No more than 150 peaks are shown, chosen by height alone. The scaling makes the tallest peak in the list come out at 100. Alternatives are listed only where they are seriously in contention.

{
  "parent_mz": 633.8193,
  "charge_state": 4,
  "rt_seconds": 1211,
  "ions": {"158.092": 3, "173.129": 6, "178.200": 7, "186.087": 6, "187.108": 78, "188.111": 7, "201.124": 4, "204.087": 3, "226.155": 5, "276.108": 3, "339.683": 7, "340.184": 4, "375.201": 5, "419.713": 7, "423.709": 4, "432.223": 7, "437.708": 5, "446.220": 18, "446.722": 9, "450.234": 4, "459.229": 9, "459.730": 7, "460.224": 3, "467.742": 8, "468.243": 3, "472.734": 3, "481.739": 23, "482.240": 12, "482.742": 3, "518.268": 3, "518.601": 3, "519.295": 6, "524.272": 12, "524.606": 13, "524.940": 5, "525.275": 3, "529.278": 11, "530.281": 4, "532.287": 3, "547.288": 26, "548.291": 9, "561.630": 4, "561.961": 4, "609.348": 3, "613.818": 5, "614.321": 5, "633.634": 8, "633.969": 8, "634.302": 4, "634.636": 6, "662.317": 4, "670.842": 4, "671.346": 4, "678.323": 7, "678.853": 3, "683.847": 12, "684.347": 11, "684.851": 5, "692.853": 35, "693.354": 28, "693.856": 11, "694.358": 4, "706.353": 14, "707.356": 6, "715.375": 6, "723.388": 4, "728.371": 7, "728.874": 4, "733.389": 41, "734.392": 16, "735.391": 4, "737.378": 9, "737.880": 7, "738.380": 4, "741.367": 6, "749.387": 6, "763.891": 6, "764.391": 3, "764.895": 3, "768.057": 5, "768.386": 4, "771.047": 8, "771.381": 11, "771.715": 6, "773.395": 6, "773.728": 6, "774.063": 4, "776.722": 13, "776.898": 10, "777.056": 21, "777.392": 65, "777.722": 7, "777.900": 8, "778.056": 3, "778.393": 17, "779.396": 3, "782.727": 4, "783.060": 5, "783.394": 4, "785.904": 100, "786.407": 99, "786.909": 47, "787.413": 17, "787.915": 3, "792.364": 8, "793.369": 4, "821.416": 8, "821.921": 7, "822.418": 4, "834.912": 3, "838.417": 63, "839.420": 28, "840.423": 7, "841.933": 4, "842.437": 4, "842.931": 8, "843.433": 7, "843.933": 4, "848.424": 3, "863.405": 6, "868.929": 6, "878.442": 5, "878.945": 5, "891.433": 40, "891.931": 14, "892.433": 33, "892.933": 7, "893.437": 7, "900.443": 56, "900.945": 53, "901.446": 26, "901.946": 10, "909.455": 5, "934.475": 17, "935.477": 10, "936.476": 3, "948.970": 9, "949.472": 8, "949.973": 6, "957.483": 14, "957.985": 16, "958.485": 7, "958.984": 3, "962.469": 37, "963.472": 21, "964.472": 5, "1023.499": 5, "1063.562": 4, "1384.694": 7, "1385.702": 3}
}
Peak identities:
ion	m/z
y_2	187.11
y_7	733.39
y_8	848.42
y_14 2+	737.38
y_16 2+	821.42
y_17 2+	878.44
b_2	201.12
b_6	706.35
b_7	777.39
b_8	891.43
b_8 2+	446.22
b_9	962.47
b_9 2+	481.74
b_15 2+	785.90
b_15 3+	524.27
b_16 2+	842.93
b_17 2+	900.44
b_18 2+	948.97
b_22 3+	782.73
y_7-H2O	715.38
y_14-H2O 2+	728.37
b_8-NH3 2+	437.71
b_9-H2O 2+	472.73
b_15-H2O 2+	776.90
a_2	173.13
a_9	934.48
internal AN-CO	158.09
internal AN	186.09
internal PK	226.16
internal KYGT	450.23
internal PKYGT	547.29
internal PGQRAV	609.35
y_2 iso1	188.11
b_8 2+ iso1	446.72
b_9 2+ iso1	482.24
b_9 2+ iso2	482.74
b_15 3+ iso1	524.61
b_15 3+ iso2	524.94
b_15 3+ iso3	525.28
internal PKYGT iso1	548.29
b_6 iso1	707.36
y_14-H2O 2+ iso1	728.87
y_7 iso1	734.39
y_7 iso2	735.39
y_14 2+ iso1	737.88
y_14 2+ iso2	738.38
b_22 3+ iso1	783.06
b_22 3+ iso2	783.39
b_15 2+ iso1	786.41
b_15 2+ iso2	786.91
b_15 2+ iso3	787.41
y_16 2+ iso1	821.92
y_16 2+ iso2	822.42
b_16 2+ iso1	843.43
b_16 2+ iso2	843.93
y_17 2+ iso1	878.95
b_8 iso1	892.43
b_8 iso2	893.44
b_17 2+ iso1	900.95
b_17 2+ iso2	901.45
b_17 2+ iso3	901.95
a_9 iso1	935.48
a_9 iso2	936.48
b_18 2+ iso1	949.47
b_18 2+ iso2	949.97
b_9 iso1	963.47
b_9 iso2	964.47
Putative IDs:
* VTREGYANAPGQRAVNDPKYGTPA: 99%
Modifications: none | Elemental formula: C109H170N34O36 | Theoretical neutral mass: 2531.2517 Da | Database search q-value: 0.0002 | From protein: Uncharacterized protein (LOC112281375, A9SPV7) | Order taken from the database: V1-T2, R3-Y6, G11-V15, K19-T22, P23-A24

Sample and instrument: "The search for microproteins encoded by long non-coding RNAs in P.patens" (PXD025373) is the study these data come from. The sample under study is from Physcomitrium patens. Sample conditions: material: gametophore; extract: endogenous peptides. Peptides analyzed as is, no protease digest. How were the spectra acquired? On Q Exactive HF, using HCD.